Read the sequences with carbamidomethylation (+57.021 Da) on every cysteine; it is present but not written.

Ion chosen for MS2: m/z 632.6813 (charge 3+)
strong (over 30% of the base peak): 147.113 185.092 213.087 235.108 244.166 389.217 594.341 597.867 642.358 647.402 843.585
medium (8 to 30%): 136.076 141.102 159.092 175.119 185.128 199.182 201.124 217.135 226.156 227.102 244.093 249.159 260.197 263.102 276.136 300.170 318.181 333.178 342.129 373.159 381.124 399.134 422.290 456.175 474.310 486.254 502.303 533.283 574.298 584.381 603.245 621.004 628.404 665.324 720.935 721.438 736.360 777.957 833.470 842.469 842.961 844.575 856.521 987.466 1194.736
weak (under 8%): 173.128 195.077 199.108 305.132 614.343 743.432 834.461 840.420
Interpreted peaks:
* 185.092 = a2
* 147.113 = y1
* 594.341 = y15+++
* 597.867 = y10++
* 213.087 = b2
* 647.402 = y11++
* 777.957 = y13++
* 260.197 = y2
* 422.290 = y7++
* 342.129 = b3
* 721.438 = y12++ 13C
* 720.935 = y12++
* 833.470 = y14-H2O++
* 456.175 = b4
* 603.245 = b5
* 584.381 = int PFIII
* 1194.736 = y10
* 195.077 = b2-H2O
Top candidate: DPENFVVDHPFIIILK
Confidence in the match: 0.99
PTMs: none
Intensity explained: 35%
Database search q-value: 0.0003
Protein match: Serpin domain-containing protein (PSYICH_LOCUS9422, A0A9P0CYV7)
Taxon: Psylliodes chrysocephalus
Observed mass: 1895.022 Da
Residues whose order the peaks leave open: V7-H9, P10-I14

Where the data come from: The specimen is from Psylliodes chrysocephalus. The sample: material: whole body, adult females (pool of 4). Protease: trypsin. Note that the data were acquired on Q Exactive with HCD fragmentation.